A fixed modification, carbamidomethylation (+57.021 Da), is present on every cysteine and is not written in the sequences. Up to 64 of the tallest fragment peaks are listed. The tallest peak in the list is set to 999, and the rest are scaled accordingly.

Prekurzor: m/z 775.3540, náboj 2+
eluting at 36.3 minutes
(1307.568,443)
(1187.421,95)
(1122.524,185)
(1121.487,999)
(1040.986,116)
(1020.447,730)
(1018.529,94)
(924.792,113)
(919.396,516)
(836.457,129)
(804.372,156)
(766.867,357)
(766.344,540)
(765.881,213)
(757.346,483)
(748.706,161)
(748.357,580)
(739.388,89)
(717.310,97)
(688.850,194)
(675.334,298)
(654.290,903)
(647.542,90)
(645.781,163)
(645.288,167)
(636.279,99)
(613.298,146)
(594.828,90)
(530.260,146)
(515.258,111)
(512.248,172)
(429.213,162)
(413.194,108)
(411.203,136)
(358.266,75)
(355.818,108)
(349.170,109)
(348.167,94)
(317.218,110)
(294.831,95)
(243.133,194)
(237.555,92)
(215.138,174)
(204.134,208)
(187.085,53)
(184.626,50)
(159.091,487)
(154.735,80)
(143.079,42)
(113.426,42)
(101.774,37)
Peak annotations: 159.091 -> imm W, 204.134 -> y2, 215.138 -> a2, 243.133 -> b2, 317.218 -> y3, 411.203 -> b3-18, 429.213 -> b3, 512.248 -> b4-18, 530.260 -> b4, 613.298 -> b5-18, 645.288 -> y12-18^2, 645.781 -> y12-17^2, 654.290 -> y12^2, 675.334 -> y7, 766.344 -> p-18^2, 804.372 -> y8, 919.396 -> y9, 1020.447 -> y10, 1121.487 -> y11, 1307.568 -> y12
Candidate peptides:
* ELWTTDEGEGDLGK (prob. 0.99)
Elemental formula: C66H100N16O27
Order not fixed by the main ion series: E1-L2, G8-D11, G13-K14

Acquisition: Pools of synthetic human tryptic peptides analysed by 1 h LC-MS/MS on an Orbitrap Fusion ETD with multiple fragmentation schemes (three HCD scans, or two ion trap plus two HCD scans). Conditions of this sample: run type: standard. Precursor fragmentation: HCD. Sample: chemically synthesised peptides.